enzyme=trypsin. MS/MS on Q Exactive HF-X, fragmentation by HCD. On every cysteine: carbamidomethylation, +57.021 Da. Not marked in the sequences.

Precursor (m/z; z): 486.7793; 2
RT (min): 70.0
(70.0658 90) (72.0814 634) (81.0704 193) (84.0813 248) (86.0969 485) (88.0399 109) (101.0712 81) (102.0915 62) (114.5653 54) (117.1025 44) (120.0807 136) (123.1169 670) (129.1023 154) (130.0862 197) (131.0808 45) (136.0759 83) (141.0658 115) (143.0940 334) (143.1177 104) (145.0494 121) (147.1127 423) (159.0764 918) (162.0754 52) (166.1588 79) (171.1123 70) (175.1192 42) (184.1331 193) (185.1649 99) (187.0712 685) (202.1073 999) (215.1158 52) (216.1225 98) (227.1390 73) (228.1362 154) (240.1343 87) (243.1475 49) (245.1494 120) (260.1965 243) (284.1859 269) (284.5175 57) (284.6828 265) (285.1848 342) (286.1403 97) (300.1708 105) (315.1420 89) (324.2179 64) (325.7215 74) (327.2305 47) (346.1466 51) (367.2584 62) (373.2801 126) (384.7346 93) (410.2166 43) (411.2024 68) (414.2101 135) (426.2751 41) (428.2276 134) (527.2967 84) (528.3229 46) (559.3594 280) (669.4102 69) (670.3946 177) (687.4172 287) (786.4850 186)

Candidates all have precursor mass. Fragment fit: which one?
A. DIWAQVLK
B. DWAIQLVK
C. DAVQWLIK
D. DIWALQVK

Choose C, DAVQWLIK. b and y ions matched to peaks: 2 for A, 1 for B, 8 for C and 1 for D.

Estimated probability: 99%
Interpreted peaks:
  147.1127 y1
  260.1965 y2
  373.2801 y3
  559.3594 y4
  687.4172 y5
  786.4850 y6
  187.0712 b2
  286.1403 b3
  129.1023 y1-18
  130.0862 y1-17
  670.3946 y5-17
  88.0399 a1
  159.0764 a2
  143.1177 int(AV-28)
  171.1123 int(AV)
  228.1362 int(VQ)
  300.1708 int(WL)
  315.1420 int(QW)
  414.2101 int(VQW)
  428.2276 int(QWL)
  527.2967 int(VQWL)
  72.0814 immonium V
  84.0813 immonium K-17
  86.0969 immonium L/I
  101.0712 immonium Q